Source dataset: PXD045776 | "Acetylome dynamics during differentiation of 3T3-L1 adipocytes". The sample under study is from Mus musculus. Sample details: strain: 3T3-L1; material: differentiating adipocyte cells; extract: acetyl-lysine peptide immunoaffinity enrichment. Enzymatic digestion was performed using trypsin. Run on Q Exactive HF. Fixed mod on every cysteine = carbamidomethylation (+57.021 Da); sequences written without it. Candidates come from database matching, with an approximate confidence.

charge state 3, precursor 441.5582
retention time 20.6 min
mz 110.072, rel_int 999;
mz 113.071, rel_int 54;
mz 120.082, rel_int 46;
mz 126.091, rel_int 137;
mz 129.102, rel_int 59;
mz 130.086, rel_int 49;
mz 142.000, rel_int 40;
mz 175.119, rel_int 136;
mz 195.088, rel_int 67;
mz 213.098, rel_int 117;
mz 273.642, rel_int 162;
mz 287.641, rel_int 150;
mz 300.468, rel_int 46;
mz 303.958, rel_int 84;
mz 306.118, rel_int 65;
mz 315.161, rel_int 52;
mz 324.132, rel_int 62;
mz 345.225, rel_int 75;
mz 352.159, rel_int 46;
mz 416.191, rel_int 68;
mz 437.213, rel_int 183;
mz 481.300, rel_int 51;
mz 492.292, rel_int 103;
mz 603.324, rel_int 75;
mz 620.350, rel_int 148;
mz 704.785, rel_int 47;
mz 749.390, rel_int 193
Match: HGELHEQFK(+42.01)R
Certainty: 99%
Molecular formula: C58H87N19O17
Theoretical neutral mass: 1321.6527 Da
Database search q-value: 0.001
Source protein: Dedicator of cytokinesis protein 7 (Dock7, Q8R1A4)
Residues: 1944-1953
Protein's organism: Mus musculus
Specificity: one end was not made by the enzyme
Peak annotations:
mz 110.072, rel_int 999, ion immonium H;
mz 113.071, rel_int 54, ion unassigned;
mz 120.082, rel_int 46, ion immonium F;
mz 126.091, rel_int 137, ion immonium K(ac)-NH3;
mz 129.102, rel_int 59, ion unassigned;
mz 130.086, rel_int 49, ion unassigned;
mz 142.000, rel_int 40, ion unassigned;
mz 175.119, rel_int 136, ion y1;
mz 195.088, rel_int 67, ion b2;
mz 213.098, rel_int 117, ion unassigned;
mz 273.642, rel_int 162, ion unassigned;
mz 287.641, rel_int 150, ion b5²⁺;
mz 300.468, rel_int 46, ion unassigned;
mz 303.958, rel_int 84, ion unassigned;
mz 306.118, rel_int 65, ion b3-H2O;
mz 315.161, rel_int 52, ion unassigned;
mz 324.132, rel_int 62, ion b3;
mz 345.225, rel_int 75, ion y2;
mz 352.159, rel_int 46, ion b6²⁺;
mz 416.191, rel_int 68, ion b7²⁺;
mz 437.213, rel_int 183, ion b4;
mz 481.300, rel_int 51, ion unassigned;
mz 492.292, rel_int 103, ion y3;
mz 603.324, rel_int 75, ion y4-NH3;
mz 620.350, rel_int 148, ion y4;
mz 704.785, rel_int 47, ion unassigned;
mz 749.390, rel_int 193, ion y5